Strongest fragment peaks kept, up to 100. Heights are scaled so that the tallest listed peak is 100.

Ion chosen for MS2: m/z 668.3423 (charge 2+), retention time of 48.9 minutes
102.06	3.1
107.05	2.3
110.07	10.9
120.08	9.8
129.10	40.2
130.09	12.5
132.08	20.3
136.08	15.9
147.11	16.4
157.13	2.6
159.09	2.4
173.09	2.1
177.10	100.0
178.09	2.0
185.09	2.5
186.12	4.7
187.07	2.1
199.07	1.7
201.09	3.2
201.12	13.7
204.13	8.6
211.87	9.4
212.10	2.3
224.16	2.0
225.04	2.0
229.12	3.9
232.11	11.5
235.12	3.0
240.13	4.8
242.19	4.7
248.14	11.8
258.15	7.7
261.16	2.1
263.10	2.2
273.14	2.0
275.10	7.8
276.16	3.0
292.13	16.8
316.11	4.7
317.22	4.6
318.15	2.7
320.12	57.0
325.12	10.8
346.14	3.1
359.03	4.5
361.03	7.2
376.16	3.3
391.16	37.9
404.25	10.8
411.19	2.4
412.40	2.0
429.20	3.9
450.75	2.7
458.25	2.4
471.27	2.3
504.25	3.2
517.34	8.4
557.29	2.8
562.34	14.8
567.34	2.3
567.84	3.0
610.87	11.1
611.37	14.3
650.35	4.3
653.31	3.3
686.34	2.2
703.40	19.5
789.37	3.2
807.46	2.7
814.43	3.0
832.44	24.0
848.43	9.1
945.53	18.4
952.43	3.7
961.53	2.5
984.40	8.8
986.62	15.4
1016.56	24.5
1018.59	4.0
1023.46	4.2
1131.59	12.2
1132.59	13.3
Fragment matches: 147.11 -> y1 +K | 276.16 -> y2 +E | 404.25 -> y3 +K | 517.34 -> y4 +L | 703.40 -> y6 +GE | 832.44 -> y7 +E | 945.53 -> y8 +I | 1016.56 -> y9 +A | 1131.59 -> y10 +D | 320.12 -> b2 +(cam)-FD | 391.16 -> b3 +A | 129.10 -> y1-H2O | 130.09 -> y1-NH3 | 258.15 -> y2-H2O | 814.43 -> y7-H2O | 557.29 -> y10-H2O++ | 177.10 -> a1 | 292.13 -> a2 | 187.07 -> int. DA | 242.19 -> int. LK | 316.11 -> int. EGE | 429.20 -> int. DAIE | 102.06 -> E immonium | 120.08 -> F immonium | 1132.59 -> y10 M+1
Top hit: (cam)-FDAIEGELKEK, 90%
Modifications: carbamidomethylation on the N-terminus | Theoretical neutral mass: 1334.6718 Da | Explained intensity: 59% | Bond coverage: 9 of 10 | Protein: Ion-translocating oxidoreductase complex subunit B (rnfB, Q18B01) | Position in protein: 289-299 | Precursor neutral mass: 1334.670 Da | Order not shown by the fragments: G6-E7

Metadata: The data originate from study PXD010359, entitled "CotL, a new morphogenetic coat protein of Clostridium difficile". Sampled organism(s): Clostridioides difficile 630. Spore protein pellets in 8 M urea/100 mM NH4HCO3, sonicated, reduced (TCEP), alkylated (iodoacetamide), digested with Lys-C then trypsin, C18 desalted; nLC-1000 coupled to Q Exactive HF, DDA. Experimental condition: strain: 630; material: spores; extract: total spore proteins, urea 8 M. Digestion protease: trypsin. Precursors were fragmented using HCD; instrument: Q Exactive HF.